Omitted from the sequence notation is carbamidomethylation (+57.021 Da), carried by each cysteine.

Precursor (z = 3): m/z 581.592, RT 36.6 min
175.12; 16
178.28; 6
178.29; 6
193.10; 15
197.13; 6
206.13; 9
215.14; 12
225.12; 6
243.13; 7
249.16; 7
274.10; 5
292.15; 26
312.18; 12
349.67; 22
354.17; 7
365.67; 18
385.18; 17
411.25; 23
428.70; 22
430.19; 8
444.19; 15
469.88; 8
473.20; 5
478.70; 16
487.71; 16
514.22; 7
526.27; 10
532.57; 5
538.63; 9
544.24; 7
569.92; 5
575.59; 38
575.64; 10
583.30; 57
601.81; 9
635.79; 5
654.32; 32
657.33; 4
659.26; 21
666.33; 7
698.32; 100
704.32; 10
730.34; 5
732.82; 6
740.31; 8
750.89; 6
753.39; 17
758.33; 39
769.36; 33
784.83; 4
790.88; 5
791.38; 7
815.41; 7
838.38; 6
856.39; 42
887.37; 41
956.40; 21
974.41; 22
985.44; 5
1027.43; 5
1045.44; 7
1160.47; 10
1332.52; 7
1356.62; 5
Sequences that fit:
1. FGMHADVESADGDVHR | high, 99%
Elemental formula: C72H107N23O26S
Calculated mass: 1741.7478 Da
From protein: Small ribosomal subunit biogenesis GTPase RsgA (rsgA, Q8XDP1)
Protein's organism: Escherichia coli
Measured neutral mass: 1741.754 Da
Fragment matches:
175.12; 16 = y1
178.28; 6 = ?
178.29; 6 = ?
193.10; 15 = ?
197.13; 6 = ?
206.13; 9 = y3 2+
215.14; 12 = ?
225.12; 6 = ?
243.13; 7 = ?
249.16; 7 = ?
274.10; 5 = int(SAD)
292.15; 26 = y5 2+
312.18; 12 = y2
349.67; 22 = y6 2+
354.17; 7 = ?
365.67; 18 = ?
385.18; 17 = y7 2+
411.25; 23 = y3
428.70; 22 = y8 2+
430.19; 8 = ?
444.19; 15 = b8 2+
469.88; 8 = y13 3+
473.20; 5 = b4
478.70; 16 = b9-H2O 2+
487.71; 16 = b9 2+
514.22; 7 = b10-H2O 2+
526.27; 10 = y4
532.57; 5 = y15 3+
538.63; 9 = ?
544.24; 7 = b5
569.92; 5 = ?
575.59; 38 = prec-H2O 3+
575.64; 10 = ?
583.30; 57 = y5
601.81; 9 = ?
635.79; 5 = y12 2+
654.32; 32 = ?
657.33; 4 = ?
659.26; 21 = b6
666.33; 7 = ?
698.32; 100 = y6
704.32; 10 = y13 2+
730.34; 5 = a7
732.82; 6 = ?
740.31; 8 = ?
750.89; 6 = ?
753.39; 17 = ?
758.33; 39 = b7
769.36; 33 = y7
784.83; 4 = b15 2+
790.88; 5 = ?
791.38; 7 = ?
815.41; 7 = ?
838.38; 6 = y8-H2O
856.39; 42 = y8
887.37; 41 = b8
956.40; 21 = b9-H2O
974.41; 22 = b9
985.44; 5 = y9
1027.43; 5 = b10-H2O
1045.44; 7 = b10
1160.47; 10 = b11
1332.52; 7 = b13
1356.62; 5 = ?

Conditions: Taxon: Escherichia coli. Conditions of this sample: fraction: peptide SEC fraction 11. Proteolysis: trypsin. MS/MS on Orbitrap Fusion Lumos, fragmentation by HCD.